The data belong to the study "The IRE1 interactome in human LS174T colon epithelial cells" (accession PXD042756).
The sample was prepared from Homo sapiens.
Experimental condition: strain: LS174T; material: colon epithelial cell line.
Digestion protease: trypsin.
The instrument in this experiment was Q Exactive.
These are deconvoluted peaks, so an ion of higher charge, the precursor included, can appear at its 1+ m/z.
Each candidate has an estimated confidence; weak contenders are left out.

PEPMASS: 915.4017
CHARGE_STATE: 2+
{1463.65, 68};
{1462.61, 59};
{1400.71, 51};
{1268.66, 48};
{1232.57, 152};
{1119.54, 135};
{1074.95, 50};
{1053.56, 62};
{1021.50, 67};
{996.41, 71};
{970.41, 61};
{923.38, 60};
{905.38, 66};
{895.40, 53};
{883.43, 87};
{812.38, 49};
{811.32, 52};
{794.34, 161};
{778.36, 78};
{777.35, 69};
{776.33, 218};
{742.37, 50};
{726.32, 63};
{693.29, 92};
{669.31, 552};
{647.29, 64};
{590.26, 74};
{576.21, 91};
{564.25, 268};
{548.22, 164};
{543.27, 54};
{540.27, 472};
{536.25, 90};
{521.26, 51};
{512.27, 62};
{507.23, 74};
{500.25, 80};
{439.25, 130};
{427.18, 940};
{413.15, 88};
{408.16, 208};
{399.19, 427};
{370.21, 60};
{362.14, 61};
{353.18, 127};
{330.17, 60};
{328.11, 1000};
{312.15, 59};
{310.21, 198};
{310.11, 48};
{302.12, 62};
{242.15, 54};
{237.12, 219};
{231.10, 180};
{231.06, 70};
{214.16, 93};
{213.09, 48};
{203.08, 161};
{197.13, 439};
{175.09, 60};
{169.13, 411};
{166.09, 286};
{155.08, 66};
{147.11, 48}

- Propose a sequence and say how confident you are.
  DDPVIEGPM(+15.99)YVTEMAF [fairly confident, 95%]

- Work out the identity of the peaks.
  * 155.08 = internal-GP
* 166.09 = y1
* 169.13 = internal-PV-CO
* 175.09 = internal-MA-CO
* 197.13 = internal-PV
* 203.08 = internal-MA
* 213.09 = internal-DP
* 231.06 = b2
* 231.10 = internal-TE
* 237.12 = y2
* 302.12 = internal-GPM(+15.99)
* 310.11 = b3-H2O
* 310.21 = internal-PVI
* 312.15 = internal-DPV
* 328.11 = b3
* 330.17 = internal-VTE
* 362.14 = internal-TEM
* 399.19 = a4
* 408.16 = internal-PM(+15.99)Y
* 427.18 = b4
* 439.25 = internal-PVIE
* 507.23 = internal-PM(+15.99)YV
* 512.27 = a5
* 540.27 = b5
* 669.31 = b6
* 726.32 = b7
* 970.41 = b9
* 1232.57 = b11
* 1462.61 = b13